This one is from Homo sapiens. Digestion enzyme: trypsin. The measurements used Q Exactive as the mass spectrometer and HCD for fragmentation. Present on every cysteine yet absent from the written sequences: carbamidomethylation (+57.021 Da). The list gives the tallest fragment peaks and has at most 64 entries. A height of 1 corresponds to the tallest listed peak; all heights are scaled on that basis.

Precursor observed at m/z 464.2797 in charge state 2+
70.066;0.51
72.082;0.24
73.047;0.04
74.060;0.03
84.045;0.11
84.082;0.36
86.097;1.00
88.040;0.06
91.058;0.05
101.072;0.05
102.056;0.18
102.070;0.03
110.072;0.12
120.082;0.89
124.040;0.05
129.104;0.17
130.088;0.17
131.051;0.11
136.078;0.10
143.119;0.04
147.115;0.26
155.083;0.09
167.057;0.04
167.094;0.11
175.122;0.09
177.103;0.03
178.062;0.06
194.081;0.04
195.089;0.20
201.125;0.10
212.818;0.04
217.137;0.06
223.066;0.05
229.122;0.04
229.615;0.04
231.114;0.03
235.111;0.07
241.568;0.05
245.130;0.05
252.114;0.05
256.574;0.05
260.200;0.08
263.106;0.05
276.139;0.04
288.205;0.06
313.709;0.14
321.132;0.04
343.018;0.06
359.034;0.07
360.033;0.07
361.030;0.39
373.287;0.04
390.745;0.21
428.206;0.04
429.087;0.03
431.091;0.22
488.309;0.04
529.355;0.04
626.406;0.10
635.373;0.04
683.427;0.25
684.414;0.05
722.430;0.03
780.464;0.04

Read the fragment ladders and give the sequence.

From precursor m/z 464.2797 and charge 2+, the neutral mass comes to 926.545 Da.

y ions read from the C-terminal end; the starting point is water plus a proton (19.018):
y1 175.122: +156.104 = R
y2 288.205: +113.083 = L/I
y? 529.355: +241.150 = perhaps L/I + Q (order unknown)
y? 626.406: +97.051 = P
y? 683.427: +57.021 = G
y? 780.464: +97.037 = P
Whole peptide (MH+) minus the last y ion: 147.09 = F

That gives FPGP<241.150>LR; these steps do not settle the rest. Leu and Ile weigh the same, so both are written L.

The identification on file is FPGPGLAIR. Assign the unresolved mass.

- GLA: calculated 241.143, observed 241.150
Calculated mass 926.534 Da; observed 926.545 Da.

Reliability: 98%
Peaks accounted for: 70.066 imm. P, 86.097 imm. L/I, 120.082 imm. F, 155.083 int. PG, 175.122 y1, 217.137 a2, 245.130 b2, 288.205 y2, 313.709 y6(2+), 390.745 y8(2+), 529.355 y5, 626.406 y6, 683.427 y7, 780.464 y8